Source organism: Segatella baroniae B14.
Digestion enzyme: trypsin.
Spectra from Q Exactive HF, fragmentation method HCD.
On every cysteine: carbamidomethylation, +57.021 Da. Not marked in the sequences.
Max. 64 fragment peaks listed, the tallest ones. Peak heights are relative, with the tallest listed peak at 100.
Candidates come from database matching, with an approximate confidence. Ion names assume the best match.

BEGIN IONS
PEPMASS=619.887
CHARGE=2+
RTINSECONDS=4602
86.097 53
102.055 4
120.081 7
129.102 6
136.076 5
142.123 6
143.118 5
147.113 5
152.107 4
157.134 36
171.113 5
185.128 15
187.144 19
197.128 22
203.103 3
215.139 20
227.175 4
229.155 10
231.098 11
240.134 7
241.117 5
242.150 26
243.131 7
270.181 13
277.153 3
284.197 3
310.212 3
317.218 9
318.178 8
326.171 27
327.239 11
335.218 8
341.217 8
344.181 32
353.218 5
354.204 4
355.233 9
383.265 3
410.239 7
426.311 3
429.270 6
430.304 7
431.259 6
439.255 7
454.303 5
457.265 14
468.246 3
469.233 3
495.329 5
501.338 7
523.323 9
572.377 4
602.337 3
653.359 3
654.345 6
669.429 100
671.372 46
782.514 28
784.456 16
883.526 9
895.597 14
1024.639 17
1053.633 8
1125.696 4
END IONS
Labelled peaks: y(1) = 147.113; y(3) = 317.218; y(4) = 430.304; y(5) = 501.338; y(6) = 572.377; y(7) = 669.429; y(7) 2+ = 335.218; y(8) = 782.514; y(9) = 895.597; y(10) = 1024.639; y(11) = 1125.696; b(2) = 215.139; b(3) = 344.181; b(4) = 457.265; y(1)-H2O = 129.102; b(2)-H2O = 197.128; b(3)-H2O = 326.171; b(4)-H2O = 439.255; a(2) = 187.144; a(4) = 429.270; int LG-CO = 143.118; int AL-CO = 157.134; int LG = 171.113; int AL = 185.128; int TE-CO = 203.103; int LL = 227.175; int TE = 231.098; int PAA = 240.134; int ALG = 242.150; int LGL = 284.197; int LPAA = 353.218; int ALGL = 355.233; int PAALG = 410.239; int PAALGL = 523.323; Imm-L/I = 86.097; Imm-E = 102.055
Plausible peptides:
1. LTELLPAALGLK [confident]
Modifications: none
Explained intensity: 72%
Cleavages seen: 10 of 11
Protein match: Carbonate dehydratase (PBR_2726, D8DXA3)
Species: Segatella baroniae
Order not shown by the fragments: G10-L11